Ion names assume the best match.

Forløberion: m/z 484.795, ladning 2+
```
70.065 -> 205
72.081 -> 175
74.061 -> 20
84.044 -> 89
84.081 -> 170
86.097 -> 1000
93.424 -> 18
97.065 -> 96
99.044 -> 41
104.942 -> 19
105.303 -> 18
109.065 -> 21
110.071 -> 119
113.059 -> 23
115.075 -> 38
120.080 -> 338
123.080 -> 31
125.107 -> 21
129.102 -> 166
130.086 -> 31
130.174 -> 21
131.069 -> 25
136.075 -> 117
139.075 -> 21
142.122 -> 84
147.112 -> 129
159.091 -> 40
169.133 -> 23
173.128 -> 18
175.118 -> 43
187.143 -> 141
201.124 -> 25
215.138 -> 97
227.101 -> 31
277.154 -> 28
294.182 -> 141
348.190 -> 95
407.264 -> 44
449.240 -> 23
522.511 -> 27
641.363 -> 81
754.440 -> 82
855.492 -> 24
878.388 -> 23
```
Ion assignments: 147.11 y1, 294.18 y2, 407.26 y3, 641.36 y5, 754.44 y6, 855.49 y7, 215.14 b2, 129.10 y1-H2O, 130.09 y1-NH3, 277.15 y2-NH3, 187.14 a2, 348.19 int. IYA, 449.24 int. TIYA, 74.06 imm(T), 84.08 imm(K-NH3), 86.10 imm(L/I), 120.08 imm(F), 136.08 imm(Y)
Matches:
* LTIYALFK (very strong, 99%)
Chemical formula: C49H77N9O11
Calculated monoisotopic mass: 967.5743 Da
Share of listed intensity explained: 68%
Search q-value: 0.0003
Protein match: ECI2 (MEDL_45524, A0A8S3TGI2)
Observed mass: 967.575 Da

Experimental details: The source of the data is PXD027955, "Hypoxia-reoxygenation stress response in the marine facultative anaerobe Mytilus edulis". Sample organism: Mytilus edulis. Sample conditions: material: digestive gland mitochondria; extract: phosphoprotein enrichment; treatment: hypoxia-reoxygenation (10 min anoxia, 15 min reoxygenation). Protein digestion was performed with trypsin. Tandem mass spectra were obtained on Q Exactive.